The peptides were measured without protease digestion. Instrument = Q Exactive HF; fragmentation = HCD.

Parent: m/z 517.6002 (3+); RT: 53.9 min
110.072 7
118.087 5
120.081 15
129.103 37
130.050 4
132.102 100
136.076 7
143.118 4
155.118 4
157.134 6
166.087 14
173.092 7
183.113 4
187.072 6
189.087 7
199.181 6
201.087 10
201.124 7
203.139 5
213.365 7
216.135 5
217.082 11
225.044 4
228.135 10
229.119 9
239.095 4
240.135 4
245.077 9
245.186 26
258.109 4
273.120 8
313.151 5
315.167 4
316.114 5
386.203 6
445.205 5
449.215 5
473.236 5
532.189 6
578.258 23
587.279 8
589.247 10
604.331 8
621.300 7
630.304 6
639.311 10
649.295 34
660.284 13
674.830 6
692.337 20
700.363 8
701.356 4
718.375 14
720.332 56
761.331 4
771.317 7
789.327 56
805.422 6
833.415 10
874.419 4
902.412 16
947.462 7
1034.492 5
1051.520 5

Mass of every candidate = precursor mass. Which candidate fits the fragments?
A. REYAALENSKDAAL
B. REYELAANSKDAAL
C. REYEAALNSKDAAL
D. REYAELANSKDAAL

Candidate C. Count of matched b and y ions: 10 for A, 11 for B, 13 for C and 11 for D.

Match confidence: 99%
Fragment ions: 132.102 [y1], 203.139 [y2], 604.331 [y6], 718.375 [y7], 449.215 [b3], 578.258 [b4], 649.295 [b5], 720.332 [b6], 833.415 [b7], 947.462 [b8], 1034.492 [b9], 639.311 [b11++], 674.830 [b12++], 700.363 [y7-H2O], 630.304 [b11-H2O++], 621.300 [a5], 692.337 [a6], 805.422 [a7], 173.092 [internal-EA-CO], 187.072 [internal-DA], 201.087 [internal-EA], 216.135 [internal-SK], 228.135 [internal-LN], 258.109 [internal-DAA], 315.167 [internal-LNS], 386.203 [internal-ALNS], 445.205 [internal-NSKD], 136.076 [imm. Y]